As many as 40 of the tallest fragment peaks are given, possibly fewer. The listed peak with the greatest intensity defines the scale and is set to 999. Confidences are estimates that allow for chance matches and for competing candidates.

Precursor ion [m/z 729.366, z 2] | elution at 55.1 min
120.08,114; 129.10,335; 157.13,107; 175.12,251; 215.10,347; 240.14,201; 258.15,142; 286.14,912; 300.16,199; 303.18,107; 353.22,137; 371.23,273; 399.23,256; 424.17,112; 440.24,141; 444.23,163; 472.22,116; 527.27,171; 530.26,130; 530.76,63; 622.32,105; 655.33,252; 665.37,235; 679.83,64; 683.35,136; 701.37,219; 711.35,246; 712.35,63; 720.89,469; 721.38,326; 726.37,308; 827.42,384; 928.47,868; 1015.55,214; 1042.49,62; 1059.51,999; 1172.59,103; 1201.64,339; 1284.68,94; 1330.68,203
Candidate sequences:
#1 VDAIMTTAQSHQR - 99%
Formula: C59H100N20O21S; Theoretical neutral mass: 1456.7093 Da; Intensity explained: 61%; Backbone bonds with an ion: 12 of 12; Protein: ATP-dependent 6-phosphofructokinase, platelet type (PFKP, Q01813); Taxon: Homo sapiens
What each peak is:
120.08,114 <unknown>; 129.10,335 <unknown>; 157.13,107 <unknown>; 175.12,251 <y1>; 215.10,347 <b2>; 240.14,201 <unknown>; 258.15,142 <a3>; 286.14,912 <b3>; 300.16,199 <internal DAI>; 303.18,107 <y2>; 353.22,137 <unknown>; 371.23,273 <a4>; 399.23,256 <b4>; 424.17,112 <unknown>; 440.24,141 <y3>; 444.23,163 <unknown>; 472.22,116 <unknown>; 527.27,171 <y4>; 530.26,130 <b5>; 530.76,63 <unknown>; 622.32,105 <y11++>; 655.33,252 <y5>; 665.37,235 <unknown>; 679.83,64 <y12++>; 683.35,136 <unknown>; 701.37,219 <unknown>; 711.35,246 <unknown>; 712.35,63 <unknown>; 720.89,469 <unknown>; 721.38,326 <unknown>; 726.37,308 <y6>; 827.42,384 <y7>; 928.47,868 <y8>; 1015.55,214 <unknown>; 1042.49,62 <y9-NH3>; 1059.51,999 <y9>; 1172.59,103 <y10>; 1201.64,339 <unknown>; 1284.68,94 <unknown>; 1330.68,203 <unknown>

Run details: The sample originates from Homo sapiens. The spectra were recorded with HCD fragmentation.